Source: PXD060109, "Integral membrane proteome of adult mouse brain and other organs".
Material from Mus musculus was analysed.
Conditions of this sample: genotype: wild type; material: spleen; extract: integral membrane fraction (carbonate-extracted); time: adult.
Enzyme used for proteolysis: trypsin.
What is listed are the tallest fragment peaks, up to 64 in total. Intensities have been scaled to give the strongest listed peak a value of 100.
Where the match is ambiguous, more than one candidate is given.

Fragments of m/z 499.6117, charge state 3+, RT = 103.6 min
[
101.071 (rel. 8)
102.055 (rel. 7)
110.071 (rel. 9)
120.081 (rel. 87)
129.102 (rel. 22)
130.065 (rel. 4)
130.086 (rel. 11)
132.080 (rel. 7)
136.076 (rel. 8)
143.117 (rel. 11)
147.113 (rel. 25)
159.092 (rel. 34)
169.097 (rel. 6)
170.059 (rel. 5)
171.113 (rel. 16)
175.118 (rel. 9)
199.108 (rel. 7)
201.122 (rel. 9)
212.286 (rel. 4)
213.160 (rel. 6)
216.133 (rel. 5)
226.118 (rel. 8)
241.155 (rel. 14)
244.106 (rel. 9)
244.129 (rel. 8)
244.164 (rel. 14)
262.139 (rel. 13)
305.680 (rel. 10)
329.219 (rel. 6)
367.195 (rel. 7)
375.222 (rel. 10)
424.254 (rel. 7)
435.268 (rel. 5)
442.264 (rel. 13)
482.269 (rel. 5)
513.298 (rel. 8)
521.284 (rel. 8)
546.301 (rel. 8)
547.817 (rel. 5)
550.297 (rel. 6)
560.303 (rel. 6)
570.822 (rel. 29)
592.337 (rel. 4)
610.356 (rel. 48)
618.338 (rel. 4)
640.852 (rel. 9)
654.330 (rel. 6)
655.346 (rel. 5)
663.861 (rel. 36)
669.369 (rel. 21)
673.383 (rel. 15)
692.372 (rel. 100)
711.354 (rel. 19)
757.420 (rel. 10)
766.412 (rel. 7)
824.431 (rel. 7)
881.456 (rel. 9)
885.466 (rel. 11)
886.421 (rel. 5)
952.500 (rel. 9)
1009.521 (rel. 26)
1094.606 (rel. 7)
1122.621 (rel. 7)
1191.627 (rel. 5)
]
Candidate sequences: {"LGWVRPDLGQLS(+27.99)K": "probable"}
Precursor error: -1.0 ppm; Explained intensity: 44%; Protein: NADH dehydrogenase [ubiquinone] 1 alpha subcomplex subunit 8 (Ndufa8, Q9DCJ5); Species: Mus musculus
Peak annotations: imm(Q) = 101.07, y1-H2O = 129.10, y1-NH3 = 130.09, a2 = 143.12, y1 = 147.11, imm(W) = 159.09, b2 = 171.11, GW internal = 244.11, y2-H2O = 244.13, y2 = 262.14, y3 = 375.22, RPDL internal = 482.27, y9++ = 521.28, y5 = 560.30, y10++ = 570.82, y11-NH3++ = 655.35, y11++ = 663.86, y6 = 673.38, y12++ = 692.37, y8 = 885.47